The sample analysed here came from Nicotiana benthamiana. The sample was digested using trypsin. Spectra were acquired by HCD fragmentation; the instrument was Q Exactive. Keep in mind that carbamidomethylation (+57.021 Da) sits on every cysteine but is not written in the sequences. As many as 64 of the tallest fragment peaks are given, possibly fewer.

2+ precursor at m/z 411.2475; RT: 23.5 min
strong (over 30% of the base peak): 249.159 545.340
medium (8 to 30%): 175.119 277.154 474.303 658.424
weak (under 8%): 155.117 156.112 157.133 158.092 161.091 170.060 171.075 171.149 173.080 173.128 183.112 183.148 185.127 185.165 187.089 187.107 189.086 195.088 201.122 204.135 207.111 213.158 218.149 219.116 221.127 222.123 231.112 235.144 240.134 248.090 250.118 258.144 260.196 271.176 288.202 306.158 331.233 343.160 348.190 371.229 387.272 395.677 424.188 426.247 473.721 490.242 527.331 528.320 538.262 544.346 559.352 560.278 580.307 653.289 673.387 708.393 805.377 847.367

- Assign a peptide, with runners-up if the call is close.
  YLASVIR
How sure: 99%

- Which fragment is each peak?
  - y1+, 175.119
- y2+, 288.202
- y3+, 387.272
- y4+, 474.303
- y5+, 545.340
- y6+, 658.424
- b2+, 277.154
- b3+, 348.190
- y1-NH3+, 158.092
- y2-NH3+, 271.176
- y5-H2O+, 527.331
- a2+, 249.159
- LA-CO internal, 157.133
- LA internal, 185.127
- VI-CO internal, 185.165
- SV internal, 187.107
- VI internal, 213.158
- ASV-H2O internal, 240.134
- ASV internal, 258.144
- LASV internal, 371.229

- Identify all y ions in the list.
  y1, y2, y3, y4, y5 and y6.